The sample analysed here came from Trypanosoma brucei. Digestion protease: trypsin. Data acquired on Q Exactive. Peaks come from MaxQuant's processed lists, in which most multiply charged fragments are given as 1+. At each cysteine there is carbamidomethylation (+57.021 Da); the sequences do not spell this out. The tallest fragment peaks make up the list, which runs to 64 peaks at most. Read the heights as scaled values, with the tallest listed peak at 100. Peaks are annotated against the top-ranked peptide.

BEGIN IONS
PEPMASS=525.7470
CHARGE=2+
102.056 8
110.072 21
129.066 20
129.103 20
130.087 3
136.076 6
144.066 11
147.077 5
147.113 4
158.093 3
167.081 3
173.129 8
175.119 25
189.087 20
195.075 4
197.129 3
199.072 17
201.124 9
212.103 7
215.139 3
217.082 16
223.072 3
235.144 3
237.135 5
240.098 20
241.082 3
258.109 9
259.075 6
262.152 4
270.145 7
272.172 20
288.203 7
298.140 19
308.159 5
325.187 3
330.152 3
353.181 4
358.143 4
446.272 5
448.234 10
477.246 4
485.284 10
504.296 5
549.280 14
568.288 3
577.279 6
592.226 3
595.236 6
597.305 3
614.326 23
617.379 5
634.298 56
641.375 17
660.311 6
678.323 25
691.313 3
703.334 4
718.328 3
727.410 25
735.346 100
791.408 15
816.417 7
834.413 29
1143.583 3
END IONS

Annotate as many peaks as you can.
735.35 [y6]; 634.30 [y5]; 834.41 [y7]; 175.12 [y1]; 189.09 [a2]; 298.14 [b3-H2O]; 199.07 [b2-H2O]; 217.08 [b2]; 448.23 [y3]; 201.12 [internal TV]; 173.13 [internal TV-CO]; 102.06 [immonium E]; 288.20 [y2]; 577.28 [y4]; 158.09 [y1-NH3]

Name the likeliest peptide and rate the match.
DTVTGECIR
Confidence: near certain, 99%